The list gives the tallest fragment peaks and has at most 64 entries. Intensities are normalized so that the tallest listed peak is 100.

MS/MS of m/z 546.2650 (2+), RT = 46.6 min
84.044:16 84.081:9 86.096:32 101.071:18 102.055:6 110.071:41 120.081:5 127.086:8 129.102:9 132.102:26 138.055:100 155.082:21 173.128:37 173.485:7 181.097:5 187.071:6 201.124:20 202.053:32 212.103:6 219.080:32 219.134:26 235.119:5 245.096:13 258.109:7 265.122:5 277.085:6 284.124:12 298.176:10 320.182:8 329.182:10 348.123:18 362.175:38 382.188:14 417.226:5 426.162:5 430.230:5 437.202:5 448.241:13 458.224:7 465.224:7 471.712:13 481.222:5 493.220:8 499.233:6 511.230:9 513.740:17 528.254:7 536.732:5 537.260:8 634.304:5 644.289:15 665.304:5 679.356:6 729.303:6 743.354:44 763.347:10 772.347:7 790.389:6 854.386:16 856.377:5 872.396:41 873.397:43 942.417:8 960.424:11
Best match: SLQEGEQTSL (very high, 99%)
Calculated monoisotopic mass: 1090.5142 Da; Precursor error: +1.1 ppm; Cleavages seen: 7 of 9; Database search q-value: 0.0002; Protein match: E3 ubiquitin-protein ligase Praja-2 (PJA2, O43164); Organism: Homo sapiens; Precursor neutral mass: 1090.515 Da; Stretches of unproven order: S1-L2, G5-E6
What each peak is:
* 84.044 = immonium E-H2O
* 86.096 = immonium L/I
* 101.071 = immonium Q
* 102.055 = immonium E
* 132.102 = y1+
* 173.128 = a2+
* 201.124 = b2+
* 219.134 = y2+
* 320.182 = y3+
* 329.182 = b3+
* 430.230 = y4-H2O+
* 448.241 = y4+
* 458.224 = b4+
* 537.260 = precursor-H2O++
* 634.304 = y6+
* 644.289 = b6+
* 763.347 = y7+
* 772.347 = b7+
* 873.397 = b8+
* 942.417 = b9-H2O+
* 960.424 = b9+

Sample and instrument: The sample was prepared from Homo sapiens. The sample: run type: fraction series; strain: SK-N-MC expressing HLA-A*02:01; material: cells; health: Ewing sarcoma; treatment: interferon gamma; dose: 100 IU/mL; time: 24 h; extract: HLA class I peptides (bb7.2 immunoprecipitation); fraction: 2. No enzymatic digestion preceded the measurement of these peptides. Acquisition: HCD on Orbitrap Fusion.